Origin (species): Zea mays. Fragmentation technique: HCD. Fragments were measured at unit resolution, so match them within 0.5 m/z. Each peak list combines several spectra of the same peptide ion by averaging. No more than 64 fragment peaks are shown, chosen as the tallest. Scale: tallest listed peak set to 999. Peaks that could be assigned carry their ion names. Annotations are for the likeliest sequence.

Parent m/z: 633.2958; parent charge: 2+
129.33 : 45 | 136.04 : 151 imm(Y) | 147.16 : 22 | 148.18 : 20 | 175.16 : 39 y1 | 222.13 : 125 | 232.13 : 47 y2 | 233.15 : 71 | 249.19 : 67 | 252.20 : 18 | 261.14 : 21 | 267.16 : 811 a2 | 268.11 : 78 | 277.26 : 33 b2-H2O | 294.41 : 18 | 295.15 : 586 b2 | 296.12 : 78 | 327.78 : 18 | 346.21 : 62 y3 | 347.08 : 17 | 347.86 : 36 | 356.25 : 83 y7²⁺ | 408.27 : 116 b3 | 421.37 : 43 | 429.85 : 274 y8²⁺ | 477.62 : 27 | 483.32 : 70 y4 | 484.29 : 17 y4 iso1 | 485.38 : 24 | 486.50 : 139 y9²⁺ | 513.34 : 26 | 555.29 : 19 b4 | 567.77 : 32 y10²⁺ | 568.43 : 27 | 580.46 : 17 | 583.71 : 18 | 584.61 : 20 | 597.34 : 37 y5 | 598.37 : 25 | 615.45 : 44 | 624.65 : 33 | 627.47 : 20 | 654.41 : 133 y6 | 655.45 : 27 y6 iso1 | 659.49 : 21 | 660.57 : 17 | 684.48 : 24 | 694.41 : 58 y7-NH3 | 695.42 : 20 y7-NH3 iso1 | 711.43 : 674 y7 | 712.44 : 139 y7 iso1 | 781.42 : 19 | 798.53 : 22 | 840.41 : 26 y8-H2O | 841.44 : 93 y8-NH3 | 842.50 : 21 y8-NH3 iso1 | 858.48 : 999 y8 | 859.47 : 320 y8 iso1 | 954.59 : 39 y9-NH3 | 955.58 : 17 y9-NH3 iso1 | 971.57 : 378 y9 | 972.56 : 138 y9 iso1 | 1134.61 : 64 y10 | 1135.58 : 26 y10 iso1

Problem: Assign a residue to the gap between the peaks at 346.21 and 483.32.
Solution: They sit 137.11 apart, and that matches histidine (H) (residue mass 137.06).

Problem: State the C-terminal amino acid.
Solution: Arginine, written R.

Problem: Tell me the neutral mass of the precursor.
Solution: The value is 1264.577 Da, the product of (m/z − 1.00728) and 2.

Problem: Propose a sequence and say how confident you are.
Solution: MYIFGGNHNGR (prob. 99%)

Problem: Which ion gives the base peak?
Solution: The m/z 858.48 peak is y8, meaning the last 8 residues (FGGNHNGR), charge 1+.

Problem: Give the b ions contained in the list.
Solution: b2, b3 and b4.